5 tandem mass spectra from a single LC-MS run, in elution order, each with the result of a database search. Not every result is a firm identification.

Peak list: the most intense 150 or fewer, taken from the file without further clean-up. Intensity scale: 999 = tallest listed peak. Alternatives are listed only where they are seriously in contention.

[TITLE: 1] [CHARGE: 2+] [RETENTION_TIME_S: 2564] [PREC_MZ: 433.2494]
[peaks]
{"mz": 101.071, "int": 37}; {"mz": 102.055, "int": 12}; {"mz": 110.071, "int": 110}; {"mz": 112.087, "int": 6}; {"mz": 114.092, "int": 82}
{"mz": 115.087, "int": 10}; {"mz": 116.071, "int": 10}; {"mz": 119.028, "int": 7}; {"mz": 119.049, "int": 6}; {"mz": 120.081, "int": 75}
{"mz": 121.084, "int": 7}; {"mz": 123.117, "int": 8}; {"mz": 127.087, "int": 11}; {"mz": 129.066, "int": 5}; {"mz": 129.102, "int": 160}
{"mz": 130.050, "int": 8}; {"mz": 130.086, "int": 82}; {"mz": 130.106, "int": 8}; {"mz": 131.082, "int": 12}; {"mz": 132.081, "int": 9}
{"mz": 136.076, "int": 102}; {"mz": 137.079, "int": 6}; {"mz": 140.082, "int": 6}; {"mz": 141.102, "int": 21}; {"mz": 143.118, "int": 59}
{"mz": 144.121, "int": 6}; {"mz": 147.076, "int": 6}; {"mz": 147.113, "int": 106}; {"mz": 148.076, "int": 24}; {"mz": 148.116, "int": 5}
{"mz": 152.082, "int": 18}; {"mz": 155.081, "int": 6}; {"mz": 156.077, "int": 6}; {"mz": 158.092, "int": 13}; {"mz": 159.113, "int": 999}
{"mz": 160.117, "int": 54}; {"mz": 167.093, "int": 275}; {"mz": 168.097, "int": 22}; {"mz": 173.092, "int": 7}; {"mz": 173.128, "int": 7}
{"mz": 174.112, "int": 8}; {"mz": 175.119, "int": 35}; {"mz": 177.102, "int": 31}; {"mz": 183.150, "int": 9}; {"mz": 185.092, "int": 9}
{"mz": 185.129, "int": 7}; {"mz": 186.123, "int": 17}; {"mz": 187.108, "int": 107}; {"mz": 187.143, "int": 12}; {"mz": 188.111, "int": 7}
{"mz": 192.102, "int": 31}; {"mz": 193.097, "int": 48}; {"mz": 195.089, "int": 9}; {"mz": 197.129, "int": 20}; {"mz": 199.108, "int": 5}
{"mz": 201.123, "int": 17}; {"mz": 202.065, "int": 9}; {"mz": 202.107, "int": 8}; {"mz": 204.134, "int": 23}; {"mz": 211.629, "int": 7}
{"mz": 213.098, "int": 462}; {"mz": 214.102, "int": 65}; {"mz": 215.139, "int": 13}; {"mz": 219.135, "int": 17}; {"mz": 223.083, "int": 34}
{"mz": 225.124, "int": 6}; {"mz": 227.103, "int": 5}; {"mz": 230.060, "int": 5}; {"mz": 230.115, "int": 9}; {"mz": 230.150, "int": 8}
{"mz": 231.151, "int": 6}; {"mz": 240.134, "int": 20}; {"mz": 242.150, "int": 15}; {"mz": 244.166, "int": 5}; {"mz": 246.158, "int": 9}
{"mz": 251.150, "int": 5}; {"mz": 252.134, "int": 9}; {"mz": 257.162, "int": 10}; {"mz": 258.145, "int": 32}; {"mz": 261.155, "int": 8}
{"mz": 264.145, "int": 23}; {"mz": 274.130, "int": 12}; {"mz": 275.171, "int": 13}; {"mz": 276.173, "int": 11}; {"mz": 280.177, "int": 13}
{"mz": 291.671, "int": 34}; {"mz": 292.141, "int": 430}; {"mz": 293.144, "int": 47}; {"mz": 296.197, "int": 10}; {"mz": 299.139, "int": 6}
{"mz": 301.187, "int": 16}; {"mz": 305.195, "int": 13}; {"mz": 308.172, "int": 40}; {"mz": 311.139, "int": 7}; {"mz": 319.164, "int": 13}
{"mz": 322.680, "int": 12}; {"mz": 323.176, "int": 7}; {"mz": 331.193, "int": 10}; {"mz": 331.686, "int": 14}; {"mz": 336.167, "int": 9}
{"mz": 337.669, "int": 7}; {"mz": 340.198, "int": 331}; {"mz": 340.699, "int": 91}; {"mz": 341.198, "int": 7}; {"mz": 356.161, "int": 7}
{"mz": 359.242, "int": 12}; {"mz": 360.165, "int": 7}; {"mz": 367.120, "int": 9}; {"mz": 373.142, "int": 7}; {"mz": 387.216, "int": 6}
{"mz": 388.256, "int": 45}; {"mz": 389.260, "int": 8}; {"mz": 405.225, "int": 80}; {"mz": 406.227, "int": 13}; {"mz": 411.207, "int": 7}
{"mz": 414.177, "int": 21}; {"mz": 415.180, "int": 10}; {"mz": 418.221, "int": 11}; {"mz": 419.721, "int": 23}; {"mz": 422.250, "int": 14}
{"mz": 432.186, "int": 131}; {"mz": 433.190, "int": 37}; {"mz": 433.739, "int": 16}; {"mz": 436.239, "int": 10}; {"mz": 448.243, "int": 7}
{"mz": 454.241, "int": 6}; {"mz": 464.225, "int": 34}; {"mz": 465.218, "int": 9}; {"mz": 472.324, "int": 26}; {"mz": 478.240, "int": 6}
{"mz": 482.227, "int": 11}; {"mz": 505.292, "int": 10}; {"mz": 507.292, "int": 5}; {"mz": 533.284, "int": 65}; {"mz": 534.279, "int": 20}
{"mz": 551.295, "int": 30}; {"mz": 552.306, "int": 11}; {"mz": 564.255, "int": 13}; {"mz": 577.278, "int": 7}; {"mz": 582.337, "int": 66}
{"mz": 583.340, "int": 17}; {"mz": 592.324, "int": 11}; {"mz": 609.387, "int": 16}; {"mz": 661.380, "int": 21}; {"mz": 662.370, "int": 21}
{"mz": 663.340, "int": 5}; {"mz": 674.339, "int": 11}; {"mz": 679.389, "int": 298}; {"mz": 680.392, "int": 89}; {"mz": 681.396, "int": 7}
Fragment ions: 159.11 a2, 292.14 int(PH(cam)), 340.20 y5++, 679.39 y5, 129.10 y1-H2O, 110.07 Imm-H, 187.11 b2, 147.11 y1, 340.70 y5++ 13C, 680.39 y5 13C, 130.09 y1-NH3, 405.23 int(PH(cam)L), 582.34 y4, 533.28 int(PH(cam)LQ), 160.12 a2 13C, 293.14 int(PH(cam)) 13C, 388.26 y3, 308.17 int(H(cam)L), 101.07 Imm-Q, 291.67 y4++, 258.15 y2-NH3, 264.15 int(PH(cam)-CO), 197.13 int(VP), 583.34 y4 13C, 242.15 int(LQ), 331.69 y5-NH3++, 280.18 int(H(cam)L-CO), 275.17 y2, 406.23 int(PH(cam)L) 13C, 257.16 y2-H2O, 389.26 y3 13C, 130.11 y1-H2O 13C, 188.11 b2 13C, 341.20 y5++ 13C2, 681.40 y5 13C2, 478.24 b4, 148.12 y1 13C
Interpretation: SVPH(cam)LQK, 90%
Molecular formula: C38H64N12O11 | Error: +2.9 ppm | Share of listed intensity explained: 58% | Residues whose order the peaks leave open: S1-V2

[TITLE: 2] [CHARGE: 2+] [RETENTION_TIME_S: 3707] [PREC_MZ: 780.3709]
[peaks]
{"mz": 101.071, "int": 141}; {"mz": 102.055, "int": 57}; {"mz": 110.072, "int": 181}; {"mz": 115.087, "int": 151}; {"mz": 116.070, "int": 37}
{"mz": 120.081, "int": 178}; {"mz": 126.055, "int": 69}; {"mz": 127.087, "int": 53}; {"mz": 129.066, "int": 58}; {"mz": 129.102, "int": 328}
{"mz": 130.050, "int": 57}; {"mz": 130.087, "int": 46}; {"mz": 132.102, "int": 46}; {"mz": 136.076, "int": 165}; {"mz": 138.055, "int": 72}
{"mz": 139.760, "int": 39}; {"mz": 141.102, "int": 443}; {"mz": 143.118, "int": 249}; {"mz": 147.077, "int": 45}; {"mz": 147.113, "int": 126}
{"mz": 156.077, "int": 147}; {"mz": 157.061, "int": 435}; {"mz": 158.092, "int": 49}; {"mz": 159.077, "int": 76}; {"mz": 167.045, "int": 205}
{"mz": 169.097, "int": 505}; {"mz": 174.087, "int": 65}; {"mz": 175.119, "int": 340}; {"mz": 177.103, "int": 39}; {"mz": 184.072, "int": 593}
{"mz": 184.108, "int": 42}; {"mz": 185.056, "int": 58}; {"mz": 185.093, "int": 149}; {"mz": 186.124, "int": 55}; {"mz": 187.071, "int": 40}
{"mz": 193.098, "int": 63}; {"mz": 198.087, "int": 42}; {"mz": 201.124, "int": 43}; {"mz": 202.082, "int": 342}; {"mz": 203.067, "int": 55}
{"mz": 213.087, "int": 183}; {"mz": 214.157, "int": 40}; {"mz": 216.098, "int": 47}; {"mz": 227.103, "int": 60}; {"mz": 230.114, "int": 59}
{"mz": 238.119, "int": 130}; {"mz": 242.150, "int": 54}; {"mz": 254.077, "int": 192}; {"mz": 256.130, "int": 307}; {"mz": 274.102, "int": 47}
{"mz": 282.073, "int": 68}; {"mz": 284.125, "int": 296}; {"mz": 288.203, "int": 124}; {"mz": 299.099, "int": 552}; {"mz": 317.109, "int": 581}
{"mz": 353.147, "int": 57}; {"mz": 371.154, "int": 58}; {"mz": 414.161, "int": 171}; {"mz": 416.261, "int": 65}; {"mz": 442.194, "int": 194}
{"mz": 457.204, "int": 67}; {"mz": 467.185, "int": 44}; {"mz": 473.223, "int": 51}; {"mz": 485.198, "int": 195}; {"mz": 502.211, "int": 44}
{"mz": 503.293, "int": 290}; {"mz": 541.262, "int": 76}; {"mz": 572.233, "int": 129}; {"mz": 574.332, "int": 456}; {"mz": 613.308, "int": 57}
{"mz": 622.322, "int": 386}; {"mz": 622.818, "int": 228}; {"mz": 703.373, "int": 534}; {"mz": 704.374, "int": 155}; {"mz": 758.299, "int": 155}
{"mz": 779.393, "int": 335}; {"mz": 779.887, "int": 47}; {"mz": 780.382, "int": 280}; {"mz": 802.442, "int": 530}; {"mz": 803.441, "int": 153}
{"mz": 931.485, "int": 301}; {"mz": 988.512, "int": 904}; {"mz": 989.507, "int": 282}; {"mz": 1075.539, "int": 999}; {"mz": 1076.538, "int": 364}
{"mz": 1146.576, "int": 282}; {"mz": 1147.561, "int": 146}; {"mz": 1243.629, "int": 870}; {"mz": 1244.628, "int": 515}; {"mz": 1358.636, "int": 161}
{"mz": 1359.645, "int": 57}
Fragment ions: 1075.54 y10, 988.51 y9, 1243.63 y12, 184.07 b2-H2O, 317.11 b3, 299.10 b3-H2O, 703.37 y6, 802.44 y7, 1244.63 y12 13C, 169.10 int(PA), 574.33 y5, 141.10 int(PA-CO), 622.32 y12++, 1076.54 y10 13C, 202.08 b2, 175.12 y1, 256.13 int(PAS), 931.49 y8, 284.13 int(DPA), 503.29 y4, 989.51 y9 13C, 1146.58 y11, 622.82 y12++ 13C, 485.20 b5, 442.19 int(PASGE), 213.09 int(DP), 414.16 b4, 704.37 y6 13C, 758.30 b8, 803.44 y7 13C, 185.09 int(DP-CO), 101.07 Imm-Q, 238.12 int(PAS-H2O), 572.23 b6, 288.20 y2, 159.08 int(AS), 541.26 int(PASGEV), 457.20 a5, 174.09 a2, 416.26 y3, 371.15 int(SDPA), 185.06 int(SD-H2O), 613.31 y12-H2O++, 102.06 Imm-E, 203.07 int(SD), 242.15 int(QL), 158.09 y1-NH3, 274.10 int(SGE), 216.10 int(SQ), 467.19 b5-H2O, 198.09 int(SQ-H2O), 214.16 int(QL-CO), 187.07 int(GE)
Interpretation: (cam)-GSDPASGEVEASQLR, 75% / something unlisted, 25%

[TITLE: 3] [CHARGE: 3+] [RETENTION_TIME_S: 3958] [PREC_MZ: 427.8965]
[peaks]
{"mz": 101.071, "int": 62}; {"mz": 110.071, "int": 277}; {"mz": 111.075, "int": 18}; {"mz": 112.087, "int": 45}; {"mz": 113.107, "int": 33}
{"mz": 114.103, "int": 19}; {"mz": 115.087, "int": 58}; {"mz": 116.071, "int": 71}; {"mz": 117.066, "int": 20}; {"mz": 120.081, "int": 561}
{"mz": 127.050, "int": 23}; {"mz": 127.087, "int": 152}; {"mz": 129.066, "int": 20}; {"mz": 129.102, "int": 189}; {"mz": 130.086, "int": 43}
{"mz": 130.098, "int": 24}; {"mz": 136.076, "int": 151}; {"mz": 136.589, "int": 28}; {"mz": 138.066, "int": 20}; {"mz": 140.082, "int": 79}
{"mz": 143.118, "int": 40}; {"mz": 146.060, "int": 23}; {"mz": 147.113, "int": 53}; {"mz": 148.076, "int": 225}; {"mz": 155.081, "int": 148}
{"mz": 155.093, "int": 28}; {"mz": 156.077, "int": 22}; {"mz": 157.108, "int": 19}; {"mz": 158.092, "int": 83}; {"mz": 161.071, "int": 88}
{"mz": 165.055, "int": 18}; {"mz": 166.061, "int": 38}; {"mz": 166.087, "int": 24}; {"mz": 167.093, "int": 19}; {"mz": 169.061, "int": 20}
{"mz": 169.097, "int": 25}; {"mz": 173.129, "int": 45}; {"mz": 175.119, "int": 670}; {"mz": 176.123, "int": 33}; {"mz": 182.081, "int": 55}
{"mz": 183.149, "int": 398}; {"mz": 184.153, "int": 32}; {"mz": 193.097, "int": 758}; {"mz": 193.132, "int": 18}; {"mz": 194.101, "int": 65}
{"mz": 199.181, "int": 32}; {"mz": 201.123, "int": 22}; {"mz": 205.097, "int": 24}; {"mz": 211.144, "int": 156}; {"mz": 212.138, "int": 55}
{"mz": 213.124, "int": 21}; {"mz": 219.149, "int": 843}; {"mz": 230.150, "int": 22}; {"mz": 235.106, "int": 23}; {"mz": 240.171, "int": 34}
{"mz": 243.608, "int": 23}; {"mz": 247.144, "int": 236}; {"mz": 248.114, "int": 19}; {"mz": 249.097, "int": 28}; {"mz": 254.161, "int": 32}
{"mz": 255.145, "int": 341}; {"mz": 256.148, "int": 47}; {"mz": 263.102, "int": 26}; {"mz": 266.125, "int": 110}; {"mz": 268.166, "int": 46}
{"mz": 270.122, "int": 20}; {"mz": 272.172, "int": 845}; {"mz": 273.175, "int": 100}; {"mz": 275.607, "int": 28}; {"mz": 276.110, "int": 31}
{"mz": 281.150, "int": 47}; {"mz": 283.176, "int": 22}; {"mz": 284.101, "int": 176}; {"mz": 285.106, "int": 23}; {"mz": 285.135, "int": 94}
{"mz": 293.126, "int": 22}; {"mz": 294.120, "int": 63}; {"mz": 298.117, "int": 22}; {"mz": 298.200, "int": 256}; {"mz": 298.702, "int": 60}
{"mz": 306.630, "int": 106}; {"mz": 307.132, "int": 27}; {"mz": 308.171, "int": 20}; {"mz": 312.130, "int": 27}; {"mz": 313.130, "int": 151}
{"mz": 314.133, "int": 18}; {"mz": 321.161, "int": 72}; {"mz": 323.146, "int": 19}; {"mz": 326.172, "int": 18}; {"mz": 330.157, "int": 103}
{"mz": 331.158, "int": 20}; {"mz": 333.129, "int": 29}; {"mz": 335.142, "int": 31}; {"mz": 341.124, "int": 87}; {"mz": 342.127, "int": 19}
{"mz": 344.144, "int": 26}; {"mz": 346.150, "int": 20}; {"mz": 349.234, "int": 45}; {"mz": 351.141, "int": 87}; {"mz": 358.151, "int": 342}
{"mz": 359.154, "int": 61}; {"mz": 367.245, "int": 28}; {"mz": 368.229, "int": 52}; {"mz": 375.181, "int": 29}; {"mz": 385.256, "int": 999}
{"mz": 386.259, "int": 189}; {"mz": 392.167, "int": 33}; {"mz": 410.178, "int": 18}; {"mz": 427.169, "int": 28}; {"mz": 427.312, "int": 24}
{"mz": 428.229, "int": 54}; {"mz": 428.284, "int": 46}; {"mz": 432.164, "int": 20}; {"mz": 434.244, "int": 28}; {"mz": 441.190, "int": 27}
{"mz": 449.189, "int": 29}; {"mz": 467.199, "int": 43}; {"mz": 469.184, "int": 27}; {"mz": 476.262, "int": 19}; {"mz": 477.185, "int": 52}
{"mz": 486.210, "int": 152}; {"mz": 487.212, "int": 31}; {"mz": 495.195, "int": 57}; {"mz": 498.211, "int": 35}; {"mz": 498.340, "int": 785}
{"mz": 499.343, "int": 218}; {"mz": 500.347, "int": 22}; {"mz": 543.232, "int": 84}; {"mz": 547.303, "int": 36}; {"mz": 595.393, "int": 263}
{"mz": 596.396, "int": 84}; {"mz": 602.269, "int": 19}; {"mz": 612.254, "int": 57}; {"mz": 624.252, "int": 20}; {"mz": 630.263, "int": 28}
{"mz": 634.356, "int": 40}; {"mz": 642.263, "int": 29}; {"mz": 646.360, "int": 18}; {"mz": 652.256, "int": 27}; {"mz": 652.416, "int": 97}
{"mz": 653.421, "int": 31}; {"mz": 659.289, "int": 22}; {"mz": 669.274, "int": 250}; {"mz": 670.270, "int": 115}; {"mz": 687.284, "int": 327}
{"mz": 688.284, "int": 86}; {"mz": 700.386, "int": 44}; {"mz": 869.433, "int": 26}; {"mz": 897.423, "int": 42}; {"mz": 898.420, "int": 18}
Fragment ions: 385.26 y3, 272.17 y2, 498.34 y4, 193.10 a1, 175.12 y1, 183.15 int(PI-CO), 358.15 b2, 255.15 y2-NH3, 687.28 b6, 110.07 Imm-H, 595.39 y5, 298.20 y5++, 669.27 b6-H2O, 499.34 y4 13C, 386.26 y3 13C, 211.14 int(PI), 486.21 b3, 127.09 int(GP-CO), 136.08 Imm-Y, 155.08 int(GP), 266.13 int(HQ), 306.63 b5-H2O++, 330.16 a2, 273.18 y2 13C, 652.42 y6, 688.28 b6 13C, 543.23 b4, 596.40 y5 13C, 158.09 y1-NH3, 194.10 a1 13C, 101.07 Imm-Q, 359.15 b2 13C, 298.70 y5++ 13C, 612.25 b5-H2O, 368.23 y3-NH3, 256.15 y2-NH3 13C, 268.17 int(GPI), 112.09 Imm-R-NH3, 897.42 b8, 176.12 y1 13C, 184.15 int(PI-CO) 13C, 254.16 y2-H2O, 653.42 y6 13C, 487.21 b3 13C, 335.14 b6-H2O++, 367.25 y3-H2O, 630.26 b5, 136.59 y2++, 469.18 b3-NH3, 307.13 b5-H2O++ 13C, 344.14 b6++, 243.61 b3++, 500.35 y4 13C2, 659.29 a6, 331.16 a2 13C, 157.11 y1-H2O, 602.27 a5, 323.15 int(HQG), 111.08 Imm-H 13C, 410.18 int(HQGS), 193.13 y3++, 898.42 b8 13C
Interpretation: (cam)-YHQGSGPILPR, 60% / YH(cam)QGSGPILPR, 15% / something unlisted, 25%

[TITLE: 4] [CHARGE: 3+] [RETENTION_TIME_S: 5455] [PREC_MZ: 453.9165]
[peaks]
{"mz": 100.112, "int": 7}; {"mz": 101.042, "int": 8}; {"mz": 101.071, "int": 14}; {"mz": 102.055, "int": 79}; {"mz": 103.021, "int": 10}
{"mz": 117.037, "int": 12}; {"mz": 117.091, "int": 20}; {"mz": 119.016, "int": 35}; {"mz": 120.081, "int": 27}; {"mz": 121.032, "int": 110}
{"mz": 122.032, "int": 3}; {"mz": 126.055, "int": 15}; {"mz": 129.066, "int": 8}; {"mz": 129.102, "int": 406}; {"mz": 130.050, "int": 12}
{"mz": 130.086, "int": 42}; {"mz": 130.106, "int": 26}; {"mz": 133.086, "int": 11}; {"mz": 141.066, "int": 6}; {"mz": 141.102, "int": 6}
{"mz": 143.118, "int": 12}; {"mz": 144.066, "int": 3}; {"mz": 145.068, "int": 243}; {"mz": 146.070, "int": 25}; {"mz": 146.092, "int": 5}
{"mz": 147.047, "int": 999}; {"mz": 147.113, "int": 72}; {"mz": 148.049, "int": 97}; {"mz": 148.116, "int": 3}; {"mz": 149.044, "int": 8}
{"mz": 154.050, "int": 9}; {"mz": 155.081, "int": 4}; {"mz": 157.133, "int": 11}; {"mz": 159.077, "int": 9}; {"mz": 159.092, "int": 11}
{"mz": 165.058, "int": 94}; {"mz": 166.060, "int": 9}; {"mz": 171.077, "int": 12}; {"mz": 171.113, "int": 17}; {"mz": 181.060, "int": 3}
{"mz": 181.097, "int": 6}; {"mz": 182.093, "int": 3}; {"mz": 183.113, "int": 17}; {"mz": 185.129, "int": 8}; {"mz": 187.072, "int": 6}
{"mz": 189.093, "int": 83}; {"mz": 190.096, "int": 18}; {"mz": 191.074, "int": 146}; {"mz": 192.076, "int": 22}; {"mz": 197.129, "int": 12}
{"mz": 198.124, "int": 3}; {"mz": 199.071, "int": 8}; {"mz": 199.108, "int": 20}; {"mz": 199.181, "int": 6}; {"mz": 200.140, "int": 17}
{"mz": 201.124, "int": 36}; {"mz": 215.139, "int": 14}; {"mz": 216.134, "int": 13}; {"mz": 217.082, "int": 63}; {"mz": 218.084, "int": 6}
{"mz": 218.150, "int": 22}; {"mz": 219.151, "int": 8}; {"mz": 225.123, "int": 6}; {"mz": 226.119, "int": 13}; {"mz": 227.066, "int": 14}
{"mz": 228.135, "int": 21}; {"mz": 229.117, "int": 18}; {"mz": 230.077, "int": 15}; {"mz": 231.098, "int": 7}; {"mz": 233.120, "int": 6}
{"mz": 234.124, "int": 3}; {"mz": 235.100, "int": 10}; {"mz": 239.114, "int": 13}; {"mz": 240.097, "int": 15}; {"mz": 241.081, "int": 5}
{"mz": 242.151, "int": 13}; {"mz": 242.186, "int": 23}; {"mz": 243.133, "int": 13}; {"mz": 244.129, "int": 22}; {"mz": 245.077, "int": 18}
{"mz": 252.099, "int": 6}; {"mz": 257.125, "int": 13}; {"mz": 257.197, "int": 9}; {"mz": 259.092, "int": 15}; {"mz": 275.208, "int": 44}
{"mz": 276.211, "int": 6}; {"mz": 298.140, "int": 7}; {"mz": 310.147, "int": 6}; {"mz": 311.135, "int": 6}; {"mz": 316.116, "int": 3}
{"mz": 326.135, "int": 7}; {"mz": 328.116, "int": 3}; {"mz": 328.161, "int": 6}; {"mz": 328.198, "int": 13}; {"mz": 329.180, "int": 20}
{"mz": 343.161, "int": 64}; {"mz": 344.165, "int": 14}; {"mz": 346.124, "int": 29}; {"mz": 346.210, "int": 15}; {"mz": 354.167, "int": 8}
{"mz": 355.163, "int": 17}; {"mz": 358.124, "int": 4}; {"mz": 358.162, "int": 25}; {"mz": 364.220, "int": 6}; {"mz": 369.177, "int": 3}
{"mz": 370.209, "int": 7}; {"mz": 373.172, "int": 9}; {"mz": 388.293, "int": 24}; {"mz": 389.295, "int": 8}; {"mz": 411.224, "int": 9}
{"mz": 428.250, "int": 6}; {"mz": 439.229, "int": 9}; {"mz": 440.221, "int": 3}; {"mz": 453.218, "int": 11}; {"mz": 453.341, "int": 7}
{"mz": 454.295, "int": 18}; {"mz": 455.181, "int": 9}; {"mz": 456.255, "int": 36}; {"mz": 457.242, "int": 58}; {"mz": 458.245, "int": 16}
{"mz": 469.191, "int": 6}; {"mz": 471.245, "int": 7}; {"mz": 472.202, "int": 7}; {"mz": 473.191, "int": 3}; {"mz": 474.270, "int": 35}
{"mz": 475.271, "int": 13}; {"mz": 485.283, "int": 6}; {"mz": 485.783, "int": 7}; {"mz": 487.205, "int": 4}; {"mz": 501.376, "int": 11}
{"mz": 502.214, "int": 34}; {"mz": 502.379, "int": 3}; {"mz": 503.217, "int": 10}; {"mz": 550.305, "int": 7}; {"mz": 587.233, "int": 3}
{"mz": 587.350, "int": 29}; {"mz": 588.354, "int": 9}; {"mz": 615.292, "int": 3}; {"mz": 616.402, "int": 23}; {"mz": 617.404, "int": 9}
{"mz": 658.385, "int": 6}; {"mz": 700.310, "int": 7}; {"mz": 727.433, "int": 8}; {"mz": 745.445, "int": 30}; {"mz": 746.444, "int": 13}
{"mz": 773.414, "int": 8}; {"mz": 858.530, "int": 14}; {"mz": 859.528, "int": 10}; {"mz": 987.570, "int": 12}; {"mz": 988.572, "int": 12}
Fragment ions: 129.10 a1, 102.06 Imm-E, 147.11 y1, 275.21 y2, 130.09 y1-NH3, 502.21 b4, 745.45 y6, 346.12 int(SEE), 130.11 a1 13C, 358.16 int(IED), 388.29 y3, 616.40 y5, 244.13 b2, 355.16 b3-H2O, 858.53 y7, 746.44 y6 13C, 226.12 b2-H2O, 216.13 a2, 988.57 y8 13C, 987.57 y8, 501.38 y4, 859.53 y7 13C, 503.22 b4 13C, 617.40 y5 13C, 373.17 b3, 257.20 y2-H2O, 389.30 y3 13C, 727.43 y6-H2O, 485.78 y8-H2O++ 13C, 471.25 int(IEDI), 276.21 y2 13C, 485.28 y8-H2O++, 364.22 y6-H2O++, 487.21 int(EIED), 148.12 y1 13C, 328.12 int(SEE-H2O), 615.29 b5, 502.38 y4 13C
Interpretation: (cam)-VSEEIEDIIKK, 70% / something unlisted, 30%

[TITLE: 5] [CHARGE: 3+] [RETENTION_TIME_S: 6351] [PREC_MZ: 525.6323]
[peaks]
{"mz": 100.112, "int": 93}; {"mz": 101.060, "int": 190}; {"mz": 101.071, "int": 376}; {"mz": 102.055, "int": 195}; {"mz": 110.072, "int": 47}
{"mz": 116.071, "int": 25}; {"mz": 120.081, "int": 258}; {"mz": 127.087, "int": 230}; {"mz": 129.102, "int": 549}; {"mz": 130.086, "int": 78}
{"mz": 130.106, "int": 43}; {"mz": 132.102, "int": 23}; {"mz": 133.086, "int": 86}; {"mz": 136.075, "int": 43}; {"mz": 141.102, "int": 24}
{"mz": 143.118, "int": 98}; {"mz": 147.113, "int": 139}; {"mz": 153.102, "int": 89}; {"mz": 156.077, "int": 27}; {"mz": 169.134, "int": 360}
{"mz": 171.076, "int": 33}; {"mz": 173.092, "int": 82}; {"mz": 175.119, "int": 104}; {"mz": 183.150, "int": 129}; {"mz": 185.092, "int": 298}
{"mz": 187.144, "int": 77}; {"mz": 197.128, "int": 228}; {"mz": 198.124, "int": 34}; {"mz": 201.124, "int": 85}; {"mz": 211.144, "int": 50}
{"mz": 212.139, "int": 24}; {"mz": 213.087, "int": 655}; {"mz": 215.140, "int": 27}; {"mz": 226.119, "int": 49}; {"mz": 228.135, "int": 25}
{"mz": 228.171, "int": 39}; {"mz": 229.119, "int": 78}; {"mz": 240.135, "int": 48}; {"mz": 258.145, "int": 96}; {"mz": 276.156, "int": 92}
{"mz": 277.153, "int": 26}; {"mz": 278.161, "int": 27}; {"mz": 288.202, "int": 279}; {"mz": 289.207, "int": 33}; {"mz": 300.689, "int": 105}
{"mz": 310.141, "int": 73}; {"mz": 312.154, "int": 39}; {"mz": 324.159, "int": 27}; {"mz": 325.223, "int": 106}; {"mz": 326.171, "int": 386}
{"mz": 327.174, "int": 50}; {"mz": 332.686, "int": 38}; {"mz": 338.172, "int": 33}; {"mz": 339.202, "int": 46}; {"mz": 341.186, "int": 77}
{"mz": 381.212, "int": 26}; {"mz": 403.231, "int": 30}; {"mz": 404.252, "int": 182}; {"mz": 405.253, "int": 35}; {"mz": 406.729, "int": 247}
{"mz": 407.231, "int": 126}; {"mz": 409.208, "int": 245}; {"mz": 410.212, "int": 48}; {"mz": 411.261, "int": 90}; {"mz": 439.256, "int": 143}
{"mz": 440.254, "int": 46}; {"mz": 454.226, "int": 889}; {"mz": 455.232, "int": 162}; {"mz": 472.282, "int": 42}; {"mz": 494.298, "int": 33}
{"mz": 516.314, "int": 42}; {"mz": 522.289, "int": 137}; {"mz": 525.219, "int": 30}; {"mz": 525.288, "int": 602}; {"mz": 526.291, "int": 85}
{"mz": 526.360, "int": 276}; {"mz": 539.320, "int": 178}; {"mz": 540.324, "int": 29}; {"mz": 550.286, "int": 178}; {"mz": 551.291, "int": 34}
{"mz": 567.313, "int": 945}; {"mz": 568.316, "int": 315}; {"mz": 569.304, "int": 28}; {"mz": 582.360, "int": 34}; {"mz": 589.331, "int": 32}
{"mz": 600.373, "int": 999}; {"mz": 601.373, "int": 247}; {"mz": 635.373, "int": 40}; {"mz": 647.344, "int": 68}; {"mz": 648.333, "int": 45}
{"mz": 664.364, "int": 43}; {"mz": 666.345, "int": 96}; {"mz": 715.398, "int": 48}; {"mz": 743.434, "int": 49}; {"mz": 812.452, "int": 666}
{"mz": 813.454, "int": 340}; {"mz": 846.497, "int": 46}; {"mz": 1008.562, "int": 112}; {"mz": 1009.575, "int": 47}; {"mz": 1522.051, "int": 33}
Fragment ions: 600.37 y5, 567.31 b5, 454.23 b4, 812.45 y7, 213.09 int(PD), 129.10 y1-H2O, 326.17 int(PLD), 101.07 a1, 169.13 int(PV-CO), 813.45 y7 13C, 568.32 b5 13C, 185.09 int(PD-CO), 601.37 y5 13C, 406.73 y7++, 409.21 int(PVPD), 197.13 int(PV), 102.06 Imm-E, 404.25 y3, 539.32 a5, 455.23 b4 13C, 439.26 int(PLDI), 147.11 y1, 183.15 int(PL-CO), 407.23 y7++ 13C, 1008.56 y9, 325.22 int(PVK), 300.69 y5++, 666.35 int(PDPVKE), 258.15 y2-H2O, 276.16 y2, 201.12 int(LD-CO), 130.09 y1-NH3, 229.12 int(LD), 310.14 int(PDP), 211.14 int(PL), 327.17 int(PLD) 13C, 226.12 b2, 715.40 y6, 410.21 int(PVPD) 13C, 339.20 b3, 664.36 b6, 130.11 y1-H2O 13C, 635.37 int(PLDIPV), 312.15 int(VPD), 228.17 int(VK), 405.25 y3 13C, 198.12 a2, 582.36 y5-H2O, 540.32 a5 13C
Interpretation: (cam)-APLDIPVPDPVKEK, 75% / something unlisted, 25%

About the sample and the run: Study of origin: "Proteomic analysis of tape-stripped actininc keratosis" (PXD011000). The specimen is from Homo sapiens. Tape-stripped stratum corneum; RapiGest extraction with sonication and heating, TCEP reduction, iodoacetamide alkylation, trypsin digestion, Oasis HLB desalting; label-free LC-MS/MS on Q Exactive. Peptides were generated by digestion with trypsin. Mass spectrometer Q Exactive, fragmentation HCD.